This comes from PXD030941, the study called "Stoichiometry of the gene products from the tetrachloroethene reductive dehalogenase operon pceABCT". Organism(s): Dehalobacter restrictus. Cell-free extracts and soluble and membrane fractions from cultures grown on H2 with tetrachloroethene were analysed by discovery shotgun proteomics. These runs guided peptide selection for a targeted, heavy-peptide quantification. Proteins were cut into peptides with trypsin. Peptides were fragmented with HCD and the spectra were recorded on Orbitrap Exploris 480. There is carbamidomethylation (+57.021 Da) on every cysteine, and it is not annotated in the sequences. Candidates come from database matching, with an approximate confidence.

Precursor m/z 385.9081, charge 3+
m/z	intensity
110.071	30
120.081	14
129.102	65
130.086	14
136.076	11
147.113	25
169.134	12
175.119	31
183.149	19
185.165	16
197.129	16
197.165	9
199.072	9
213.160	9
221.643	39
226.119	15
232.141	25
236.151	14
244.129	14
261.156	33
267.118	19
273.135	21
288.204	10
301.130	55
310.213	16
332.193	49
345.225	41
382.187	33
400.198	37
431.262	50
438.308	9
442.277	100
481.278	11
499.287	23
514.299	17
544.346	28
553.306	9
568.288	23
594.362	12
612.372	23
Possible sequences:
- SSKPVLLVANK | secure
Modified residues: none
Chemical formula: C52H94N14O15
Calculated mass: 1154.7023 Da
Matched intensity: 37%
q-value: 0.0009
Taxon: Dehalobacter restrictus
Order not shown by the fragments: S1-V5
Identified fragments: 147.113: y1, 261.156: y2, 332.193: y3, 431.262: y4, 544.346: y5, 499.287: b5, 612.372: b6, 129.102: y1-18, 130.086: y1-17, 244.129: y2-17, 481.278: b5-18, 594.362: b6-18, 310.213: PVL internal, 438.308: KPVL internal